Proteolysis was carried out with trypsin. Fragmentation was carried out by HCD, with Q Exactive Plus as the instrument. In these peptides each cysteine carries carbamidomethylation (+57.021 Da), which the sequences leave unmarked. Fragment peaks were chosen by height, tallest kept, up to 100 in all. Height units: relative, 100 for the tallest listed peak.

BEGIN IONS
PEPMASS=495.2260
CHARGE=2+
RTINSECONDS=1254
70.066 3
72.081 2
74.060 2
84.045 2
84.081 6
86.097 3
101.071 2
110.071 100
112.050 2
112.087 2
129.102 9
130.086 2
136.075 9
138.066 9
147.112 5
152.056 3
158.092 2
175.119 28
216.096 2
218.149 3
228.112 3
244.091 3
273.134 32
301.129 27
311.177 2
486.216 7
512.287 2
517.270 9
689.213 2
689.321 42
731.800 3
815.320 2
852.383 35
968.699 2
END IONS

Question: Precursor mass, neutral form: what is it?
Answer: 988.437 Da; that is (m/z − 1.00728) times 2.

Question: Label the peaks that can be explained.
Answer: 175.119 = y1, 517.270 = y4, 689.321 = y6, 852.383 = y7, 301.129 = b2, 158.092 = y1-NH3, 273.134 = a2, 486.216 = precursor-H2O²⁺, 216.096 = int DQ-CO, 244.091 = int DQ, 72.081 = imm. V, 84.045 = imm. Q-NH3, 101.071 = imm. Q, 110.071 = imm. H, 112.087 = imm. R-NH3, 136.075 = imm. Y

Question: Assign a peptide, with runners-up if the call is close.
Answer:
- HYGDQVDR (prob. 0.98)

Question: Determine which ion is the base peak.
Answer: m/z 110.071 is identified as imm. H, representing the immonium ion of histidine.

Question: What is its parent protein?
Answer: Zinc phosphodiesterase ELAC protein 2 (ELAC2, Q9BQ52), residues 527 to 534.